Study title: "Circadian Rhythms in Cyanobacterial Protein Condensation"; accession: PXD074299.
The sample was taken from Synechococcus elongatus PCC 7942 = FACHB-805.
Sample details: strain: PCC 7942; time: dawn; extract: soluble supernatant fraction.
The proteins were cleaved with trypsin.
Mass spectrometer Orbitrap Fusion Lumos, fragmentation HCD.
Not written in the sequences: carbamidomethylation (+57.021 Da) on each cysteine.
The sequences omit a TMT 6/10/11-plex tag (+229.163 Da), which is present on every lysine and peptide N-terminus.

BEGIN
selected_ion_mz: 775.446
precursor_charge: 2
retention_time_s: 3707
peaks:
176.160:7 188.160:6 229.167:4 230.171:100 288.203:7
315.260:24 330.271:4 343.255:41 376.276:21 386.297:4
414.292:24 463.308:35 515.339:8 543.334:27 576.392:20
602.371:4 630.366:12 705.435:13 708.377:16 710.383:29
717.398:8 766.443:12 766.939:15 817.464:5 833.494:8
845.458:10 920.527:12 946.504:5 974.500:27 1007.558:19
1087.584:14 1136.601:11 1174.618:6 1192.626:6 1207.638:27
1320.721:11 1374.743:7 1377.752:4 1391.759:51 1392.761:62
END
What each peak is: 230.171 = whole tag, 315.260 = a1, 343.255 = b1, 376.276 = y1, 386.297 = a2, 414.292 = b2, 463.308 = y2, 515.339 = a3, 543.334 = b3, 576.392 = y3, 602.371 = a4, 630.366 = b4, 705.435 = y4, 717.398 = b5, 766.443 = parent-H2O++, 766.939 = parent-NH3++, 817.464 = a6, 833.494 = y5, 845.458 = b6, 920.527 = y6, 946.504 = a7, 974.500 = b7, 1007.558 = y7, 1087.584 = b8, 1136.601 = y8, 1174.618 = b9, 1207.638 = y9
Rank 1: LAESSQEISK
Match confidence: near certain
Calculated mass: 1548.8765 Da
Intensity explained: 71%
Cleavages seen: 9 of 9
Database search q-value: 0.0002
From protein: Methyl-accepting chemotaxis sensory transducer (Synpcc7942_1015, Q31PH4)
Position in protein: 654-663
Species: Synechococcus elongatus
Precursor neutral mass: 1548.877 Da
Order not shown by the fragments: none